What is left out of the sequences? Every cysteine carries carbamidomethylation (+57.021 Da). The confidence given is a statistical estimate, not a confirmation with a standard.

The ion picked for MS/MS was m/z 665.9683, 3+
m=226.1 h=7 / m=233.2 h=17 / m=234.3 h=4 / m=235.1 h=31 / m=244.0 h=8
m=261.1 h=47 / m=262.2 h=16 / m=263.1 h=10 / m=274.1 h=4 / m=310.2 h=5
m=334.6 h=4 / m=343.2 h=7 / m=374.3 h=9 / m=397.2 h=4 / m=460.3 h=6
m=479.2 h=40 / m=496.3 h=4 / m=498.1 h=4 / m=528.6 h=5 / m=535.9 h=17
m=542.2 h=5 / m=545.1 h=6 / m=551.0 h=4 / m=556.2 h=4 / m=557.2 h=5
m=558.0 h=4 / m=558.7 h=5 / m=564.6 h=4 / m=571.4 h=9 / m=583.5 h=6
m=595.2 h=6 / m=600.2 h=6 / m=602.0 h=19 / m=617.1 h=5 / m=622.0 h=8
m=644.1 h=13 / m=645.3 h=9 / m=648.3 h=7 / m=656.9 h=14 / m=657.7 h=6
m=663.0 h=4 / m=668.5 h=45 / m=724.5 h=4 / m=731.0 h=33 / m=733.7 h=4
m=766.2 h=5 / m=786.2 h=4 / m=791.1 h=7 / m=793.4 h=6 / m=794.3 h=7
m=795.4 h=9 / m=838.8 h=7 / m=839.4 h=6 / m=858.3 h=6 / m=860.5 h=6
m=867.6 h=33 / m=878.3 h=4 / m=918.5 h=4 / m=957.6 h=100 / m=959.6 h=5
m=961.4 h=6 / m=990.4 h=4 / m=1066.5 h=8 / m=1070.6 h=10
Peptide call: DFGSEPQMADHLPPPDSR
Match confidence: highly likely, 90%
Modifications: none
Elemental formula: C85H126N24O30S
Calculated monoisotopic mass: 1994.8792 Da
Precursor mass error: +1.9 ppm
Matched intensity: 25%
Bonds covered: 7 of 17
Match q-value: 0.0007
Source protein: YLP motif-containing protein 1 (Ylpm1, Q9R0I7)
Protein's organism: Mus musculus
Neutral mass: 1994.883 Da
Fragment assignments:
235.1  a2
262.2  y2
571.4  y5
668.5  y6
731.0  y13++
795.4  y14++
867.6  y16++
918.5  y8

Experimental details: Taxon: Mus musculus. Sample conditions: material: oncogene-expressing (E1A, HRas G12V) mouse embryonic fibroblasts; genotype: control shRNA (Renilla); medium: DMEM with 10% FBS. Proteolysis was carried out with trypsin. Instrument and fragmentation method: Orbitrap Eclipse, HCD. The fragment scans are low resolution (about ±0.5 m/z).